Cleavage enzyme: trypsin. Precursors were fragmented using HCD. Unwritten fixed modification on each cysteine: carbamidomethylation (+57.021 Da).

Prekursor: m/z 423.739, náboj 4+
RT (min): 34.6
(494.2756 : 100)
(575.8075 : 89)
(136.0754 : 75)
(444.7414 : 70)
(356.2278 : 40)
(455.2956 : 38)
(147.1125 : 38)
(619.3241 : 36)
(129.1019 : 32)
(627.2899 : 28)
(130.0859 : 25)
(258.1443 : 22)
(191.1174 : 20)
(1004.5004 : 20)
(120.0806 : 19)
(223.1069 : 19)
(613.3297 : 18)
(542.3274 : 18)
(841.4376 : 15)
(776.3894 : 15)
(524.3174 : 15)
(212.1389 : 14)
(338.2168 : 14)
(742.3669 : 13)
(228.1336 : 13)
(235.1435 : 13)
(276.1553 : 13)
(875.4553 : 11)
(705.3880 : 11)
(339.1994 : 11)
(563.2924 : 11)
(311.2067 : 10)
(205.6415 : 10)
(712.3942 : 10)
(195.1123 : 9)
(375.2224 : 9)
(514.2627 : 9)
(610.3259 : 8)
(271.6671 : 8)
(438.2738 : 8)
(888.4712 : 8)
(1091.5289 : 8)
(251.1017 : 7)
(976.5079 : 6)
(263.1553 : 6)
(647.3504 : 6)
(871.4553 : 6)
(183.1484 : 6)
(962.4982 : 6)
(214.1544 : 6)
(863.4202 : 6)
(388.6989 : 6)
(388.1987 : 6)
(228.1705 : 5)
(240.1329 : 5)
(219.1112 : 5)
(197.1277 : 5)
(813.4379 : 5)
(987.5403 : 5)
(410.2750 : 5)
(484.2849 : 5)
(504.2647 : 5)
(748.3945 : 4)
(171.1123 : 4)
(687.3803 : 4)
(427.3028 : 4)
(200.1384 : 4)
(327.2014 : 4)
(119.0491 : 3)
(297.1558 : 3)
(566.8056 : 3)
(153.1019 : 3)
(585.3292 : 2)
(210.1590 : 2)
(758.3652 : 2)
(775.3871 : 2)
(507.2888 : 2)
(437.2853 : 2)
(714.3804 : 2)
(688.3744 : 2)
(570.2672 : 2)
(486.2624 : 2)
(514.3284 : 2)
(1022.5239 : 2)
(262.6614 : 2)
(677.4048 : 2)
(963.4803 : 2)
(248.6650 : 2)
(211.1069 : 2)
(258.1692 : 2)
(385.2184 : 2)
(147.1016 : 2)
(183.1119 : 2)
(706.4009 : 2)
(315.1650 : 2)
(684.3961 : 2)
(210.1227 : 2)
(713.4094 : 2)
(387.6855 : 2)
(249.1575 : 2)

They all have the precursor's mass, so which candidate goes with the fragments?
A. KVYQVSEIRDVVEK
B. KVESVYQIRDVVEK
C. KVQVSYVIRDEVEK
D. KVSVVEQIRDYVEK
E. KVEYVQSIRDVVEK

Best fit: C
For the b and y ions, the match counts are 7 for A, 4 for B, 18 for C, 4 for D and 4 for E.

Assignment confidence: very strong
Fragment ions: 129.1019 -> y1-H2O | 130.0859 -> y1-NH3 | 136.0754 -> Y immonium | 147.1125 -> y1 | 200.1384 -> int(VQ-CO) | 210.1590 -> b2-H2O | 223.1069 -> int(SY-CO) | 228.1336 -> int(VQ) | 228.1705 -> b2 | 251.1017 -> int(SY) | 258.1443 -> y2-H2O | 262.6614 -> b5-H2O 2+ | 263.1553 -> b5-NH3 2+ | 271.6671 -> b5 2+ | 276.1553 -> y2 | 297.1558 -> int(QVS-H2O) | 315.1650 -> int(QVS) | 327.2014 -> int(VQV) | 338.2168 -> b3-H2O | 339.1994 -> b3-NH3 | 356.2278 -> b3 | 375.2224 -> y3 | 385.2184 -> int(IRD) | 388.1987 -> y6 2+ | 388.6989 -> y6 2+ 13C | 427.3028 -> a4 | 437.2853 -> b4-H2O | 438.2738 -> b4-NH3 | 444.7414 -> y7 2+ | 455.2956 -> b4 | 484.2849 -> int(VIRD) | 494.2756 -> y8 2+ | 504.2647 -> y4 | 514.2627 -> int(IRDE) | 524.3174 -> b5-H2O | 542.3274 -> b5 | 566.8056 -> y9-H2O 2+ | 575.8075 -> y9 2+ | 619.3241 -> y10 2+ | 687.3803 -> b6-H2O | 705.3880 -> b6 | 758.3652 -> y6-NH3 | 775.3871 -> y6 | 871.4553 -> y7-NH3 | 888.4712 -> y7 | 987.5403 -> y8